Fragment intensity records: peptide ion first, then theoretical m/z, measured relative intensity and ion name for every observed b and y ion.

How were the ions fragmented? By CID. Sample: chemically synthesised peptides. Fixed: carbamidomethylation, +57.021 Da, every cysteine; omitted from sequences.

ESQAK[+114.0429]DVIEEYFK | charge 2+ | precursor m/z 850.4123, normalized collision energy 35
294.181   13% y2
345.140   2% b3
414.711   3% y6++
416.178   5% b4
457.245   35% y3
557.772   3% b9++
586.287   39% y4
622.294   5% b10++
642.827   12% y9++
658.315   13% b5
678.346   22% y10++
703.825   3% b11++
715.330   75% y5
742.375   5% y11++
773.342   7% b6
777.360   4% b12++
785.891   17% y12++
828.414   76% y6
872.411   14% b7
927.482   30% y7
985.495   17% b8
1042.509   100% y8
1114.537   9% b9
1243.580   7% b10
1284.647   30% y9
1355.684   23% y10
1406.643   7% b11
1553.712   6% b12

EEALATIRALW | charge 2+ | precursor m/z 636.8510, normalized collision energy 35
205.097   25% y1
259.092   5% b2
318.181   8% y2
330.130   12% b3
380.229   1% y6++
389.218   7% y3
415.748   4% y7++
443.214   11% b4
472.290   1% y8++
478.264   22% b9++
507.808   2% y9++
514.251   18% b5
534.806   34% b10++
545.319   43% y4
572.330   2% y10++
615.298   15% b6
658.404   36% y5
728.383   7% b7
759.451   80% y6
830.488   72% y7
884.484   20% b8
943.572   14% y8
955.521   26% b9
1014.609   14% y9
1068.605   100% b10

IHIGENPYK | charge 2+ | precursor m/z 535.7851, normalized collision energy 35
251.150   51% b2
364.234   29% b3
381.201   1% b7++
407.229   4% y3
421.256   1% b4
479.243   54% y8++
521.272   6% y4
550.298   3% b5
650.314   2% y5
664.341   5% b6
707.336   49% y6
820.420   100% y7
924.457   4% b8